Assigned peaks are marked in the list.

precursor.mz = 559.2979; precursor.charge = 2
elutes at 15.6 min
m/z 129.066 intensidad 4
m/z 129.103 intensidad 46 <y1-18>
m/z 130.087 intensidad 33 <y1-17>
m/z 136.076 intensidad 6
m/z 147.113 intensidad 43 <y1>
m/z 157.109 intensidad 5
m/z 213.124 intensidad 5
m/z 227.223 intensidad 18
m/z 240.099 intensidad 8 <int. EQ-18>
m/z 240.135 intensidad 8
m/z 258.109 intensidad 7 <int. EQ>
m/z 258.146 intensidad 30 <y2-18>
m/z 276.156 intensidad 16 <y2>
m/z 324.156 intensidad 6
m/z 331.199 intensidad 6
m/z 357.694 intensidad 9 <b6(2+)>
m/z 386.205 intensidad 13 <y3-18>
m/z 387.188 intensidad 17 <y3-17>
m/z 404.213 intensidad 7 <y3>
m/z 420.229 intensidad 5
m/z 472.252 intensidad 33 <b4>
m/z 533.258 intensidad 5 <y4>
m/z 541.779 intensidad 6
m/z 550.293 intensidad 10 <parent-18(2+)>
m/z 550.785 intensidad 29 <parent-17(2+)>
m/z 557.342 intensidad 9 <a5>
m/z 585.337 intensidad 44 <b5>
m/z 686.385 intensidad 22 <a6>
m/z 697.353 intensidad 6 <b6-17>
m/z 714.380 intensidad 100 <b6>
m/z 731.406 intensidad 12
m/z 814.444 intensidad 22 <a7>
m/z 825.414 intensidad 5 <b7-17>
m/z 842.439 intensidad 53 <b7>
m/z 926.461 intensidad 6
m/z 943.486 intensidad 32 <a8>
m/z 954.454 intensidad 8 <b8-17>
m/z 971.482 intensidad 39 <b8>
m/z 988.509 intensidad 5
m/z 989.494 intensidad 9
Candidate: RVSELEQEK
ID confidence: 0.99
Modified residues: none
Calculated mass: 1116.5775 Da
Share of listed intensity explained: 87%
Bonds covered: 5 of 8
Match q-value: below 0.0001
Stretches of unproven order: R1-E4

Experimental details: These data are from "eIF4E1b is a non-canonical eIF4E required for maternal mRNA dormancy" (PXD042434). Organism of origin: Danio rerio. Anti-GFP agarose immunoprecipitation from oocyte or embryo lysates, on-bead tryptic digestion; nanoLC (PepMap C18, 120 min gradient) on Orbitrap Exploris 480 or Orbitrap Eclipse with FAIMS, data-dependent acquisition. Peptides were produced with trypsin as the protease. Fragmentation technique: HCD.